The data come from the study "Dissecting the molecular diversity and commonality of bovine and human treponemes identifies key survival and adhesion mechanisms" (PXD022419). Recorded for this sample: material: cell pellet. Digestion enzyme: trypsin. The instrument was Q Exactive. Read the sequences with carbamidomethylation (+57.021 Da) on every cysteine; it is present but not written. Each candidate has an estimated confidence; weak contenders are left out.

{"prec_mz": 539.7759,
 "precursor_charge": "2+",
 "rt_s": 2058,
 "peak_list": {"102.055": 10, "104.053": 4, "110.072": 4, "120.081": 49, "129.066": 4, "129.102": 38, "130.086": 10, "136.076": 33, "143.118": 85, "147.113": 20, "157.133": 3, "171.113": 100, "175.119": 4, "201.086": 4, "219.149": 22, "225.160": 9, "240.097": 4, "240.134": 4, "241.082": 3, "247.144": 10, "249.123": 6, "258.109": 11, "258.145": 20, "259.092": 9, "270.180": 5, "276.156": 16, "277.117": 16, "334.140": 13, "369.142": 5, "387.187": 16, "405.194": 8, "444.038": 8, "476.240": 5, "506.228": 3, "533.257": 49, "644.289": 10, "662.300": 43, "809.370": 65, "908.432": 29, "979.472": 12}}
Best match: VAVFEGAEEK
Match probability: 99%
PTMs: none | Formula: C48H75N11O17 | Bond coverage: 9 of 9 | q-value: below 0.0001 | Observed mass: 1077.537 Da | Order taken from the database: none
Fragment annotation: 102.055 imm E, 120.081 imm F, 129.066 int. GA, 129.102 y1-H2O, 130.086 y1-NH3, 143.118 a2, 147.113 y1, 171.113 b2, 201.086 int. AE, 219.149 int. VF-CO, 240.097 int. EGA-H2O, 241.082 int. EE-H2O, 247.144 int. VF, 249.123 int. FE-CO, 258.109 int. EGA, 258.145 y2-H2O, 259.092 int. EE, 270.180 b3, 276.156 y2, 277.117 int. FE, 334.140 int. FEG, 387.187 y3-H2O, 405.194 y3, 476.240 y4, 533.257 y5, 644.289 y6-H2O, 662.300 y6, 809.370 y7, 908.432 y8, 979.472 y9